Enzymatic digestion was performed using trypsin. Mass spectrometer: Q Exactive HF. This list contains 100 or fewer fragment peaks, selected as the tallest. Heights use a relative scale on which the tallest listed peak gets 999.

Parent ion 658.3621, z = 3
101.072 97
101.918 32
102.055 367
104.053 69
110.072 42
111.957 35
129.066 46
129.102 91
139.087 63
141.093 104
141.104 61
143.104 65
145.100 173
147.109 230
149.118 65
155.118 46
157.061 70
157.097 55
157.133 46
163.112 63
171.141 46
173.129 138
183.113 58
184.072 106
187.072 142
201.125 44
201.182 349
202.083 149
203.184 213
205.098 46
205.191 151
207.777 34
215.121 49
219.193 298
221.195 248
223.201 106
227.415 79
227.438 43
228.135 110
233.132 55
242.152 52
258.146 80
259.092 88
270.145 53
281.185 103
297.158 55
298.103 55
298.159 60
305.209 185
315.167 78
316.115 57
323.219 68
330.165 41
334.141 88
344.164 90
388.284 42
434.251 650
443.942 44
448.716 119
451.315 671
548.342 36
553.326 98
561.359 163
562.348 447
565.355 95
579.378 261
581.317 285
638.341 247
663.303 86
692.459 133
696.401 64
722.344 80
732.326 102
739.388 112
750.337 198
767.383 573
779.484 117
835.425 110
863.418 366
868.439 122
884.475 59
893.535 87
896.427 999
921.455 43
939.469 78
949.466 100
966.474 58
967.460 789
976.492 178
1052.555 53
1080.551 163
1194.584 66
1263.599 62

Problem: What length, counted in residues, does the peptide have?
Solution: 12 amino acid residues.

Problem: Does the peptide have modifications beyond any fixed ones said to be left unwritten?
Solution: Yes, it bears an iTRAQ 8-plex tag on the N-terminus and an iTRAQ 8-plex tag on K12.

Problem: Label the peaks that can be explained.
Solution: 101.07 -> immonium Q, 102.06 -> immonium E, 184.07 -> internal NS-H2O, 187.07 -> internal GE, 202.08 -> internal NS, 228.14 -> internal LN, 259.09 -> internal EE, 305.21 -> tag ion, 315.17 -> internal LNS, 434.25 -> b1, 451.32 -> y1, 553.33 -> a2, 561.36 -> y2-H2O, 562.35 -> y2-NH3, 579.38 -> y2, 581.32 -> b2, 638.34 -> b3, 692.46 -> y3, 739.39 -> a4, 767.38 -> b4, 779.48 -> y4, 893.54 -> y5, 896.43 -> b5, 939.47 -> a6, 949.47 -> b6-H2O, 967.46 -> b6, 1052.56 -> a7, 1080.55 -> b7, 1194.58 -> b8, 1263.60 -> b9-H2O

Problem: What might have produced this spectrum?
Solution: (+304.21)-EFGEEALNSLQK(+304.21)
Confidence: firm